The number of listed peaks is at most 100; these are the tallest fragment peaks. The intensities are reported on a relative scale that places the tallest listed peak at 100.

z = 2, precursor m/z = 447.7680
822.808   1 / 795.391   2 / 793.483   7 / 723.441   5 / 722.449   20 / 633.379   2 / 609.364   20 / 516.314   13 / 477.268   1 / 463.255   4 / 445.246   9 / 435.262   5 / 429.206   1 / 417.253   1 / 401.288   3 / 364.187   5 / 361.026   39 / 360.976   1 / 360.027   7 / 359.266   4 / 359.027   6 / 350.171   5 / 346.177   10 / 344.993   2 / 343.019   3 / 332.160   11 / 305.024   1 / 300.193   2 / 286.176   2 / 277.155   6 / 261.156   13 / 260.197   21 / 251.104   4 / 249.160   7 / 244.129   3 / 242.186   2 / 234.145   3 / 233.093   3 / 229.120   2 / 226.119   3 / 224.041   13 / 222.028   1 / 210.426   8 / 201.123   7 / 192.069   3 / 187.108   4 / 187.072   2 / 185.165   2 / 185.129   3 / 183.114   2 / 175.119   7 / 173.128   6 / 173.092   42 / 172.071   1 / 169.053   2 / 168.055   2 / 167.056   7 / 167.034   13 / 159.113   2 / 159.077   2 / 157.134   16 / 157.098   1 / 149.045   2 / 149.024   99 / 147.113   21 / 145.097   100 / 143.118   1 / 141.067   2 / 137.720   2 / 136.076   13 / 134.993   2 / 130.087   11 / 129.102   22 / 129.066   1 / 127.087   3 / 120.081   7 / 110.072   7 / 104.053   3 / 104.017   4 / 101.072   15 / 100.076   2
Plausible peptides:
- TALYSVIK | secure, 99%
Modifications: none; Chemical formula: C42H71N9O12; Calculated monoisotopic mass: 893.5222 Da; Error: -0.9 ppm; Share of listed intensity explained: 45%; From protein: HTH-type transcriptional repressor GamR (gamR, O31459); Location: 2-9; Observed mass: 893.521 Da
Fragment matches: 129.10 -> y1-H2O | 130.09 -> y1-NH3 | 136.08 -> immonium Y | 145.10 -> a2 | 147.11 -> y1 | 173.09 -> b2 | 242.19 -> y2-H2O | 260.20 -> y2 | 286.18 -> b3 | 300.19 -> int. SVI | 332.16 -> int. YSV-H2O | 346.18 -> int. LYS-H2O | 350.17 -> int. YSV | 359.27 -> y3 | 364.19 -> int. LYS | 463.26 -> int. LYSV | 609.36 -> y5 | 722.45 -> y6 | 793.48 -> y7

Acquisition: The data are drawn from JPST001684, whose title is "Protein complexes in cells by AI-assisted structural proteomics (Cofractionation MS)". The biological material was derived from Bacillus subtilis subsp. subtilis str. 168. Sample details: strain: 168. The proteins had been digested by trypsin. Mass spectrometer used: Q Exactive.